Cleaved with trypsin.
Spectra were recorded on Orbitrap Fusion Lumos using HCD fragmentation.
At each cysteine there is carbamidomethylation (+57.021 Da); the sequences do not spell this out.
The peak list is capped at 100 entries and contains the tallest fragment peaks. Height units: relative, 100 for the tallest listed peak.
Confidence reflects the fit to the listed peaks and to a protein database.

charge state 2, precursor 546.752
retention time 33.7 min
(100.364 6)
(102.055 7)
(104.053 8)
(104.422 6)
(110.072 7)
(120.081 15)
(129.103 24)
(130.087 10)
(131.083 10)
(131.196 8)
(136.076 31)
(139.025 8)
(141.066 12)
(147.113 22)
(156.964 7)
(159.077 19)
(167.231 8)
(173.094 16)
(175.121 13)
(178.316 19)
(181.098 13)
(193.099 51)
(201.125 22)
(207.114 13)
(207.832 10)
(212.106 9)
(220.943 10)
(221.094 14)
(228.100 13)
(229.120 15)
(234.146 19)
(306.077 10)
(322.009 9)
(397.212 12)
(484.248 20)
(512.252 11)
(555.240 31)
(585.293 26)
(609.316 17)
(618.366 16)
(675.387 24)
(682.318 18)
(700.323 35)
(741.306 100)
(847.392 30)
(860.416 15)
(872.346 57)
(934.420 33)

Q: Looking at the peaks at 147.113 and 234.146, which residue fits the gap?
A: Between the peaks lies a gap of 87.033, matching serine (S), for which the residue mass is 87.032.

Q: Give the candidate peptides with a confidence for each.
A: GTSFDTSYSK
Estimated confidence: confident, 99%
Next best: none found

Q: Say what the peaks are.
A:
120.081: immonium F
129.103: y1-H2O
130.087: y1-NH3
131.083: a2
136.076: immonium Y
141.066: b2-H2O
147.113: y1
159.077: b2
228.100: b3-H2O
234.146: y2
397.212: y3
484.248: y4
585.293: y5
682.318: y6-H2O
700.323: y6
847.392: y7
934.420: y8

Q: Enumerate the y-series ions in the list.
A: y1, y2, y3, y4, y5, y6, y7 and y8.

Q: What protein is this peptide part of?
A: Peptidyl-prolyl cis-trans isomerase FKBP10 (FKBP10, Q96AY3), residues 188 to 197.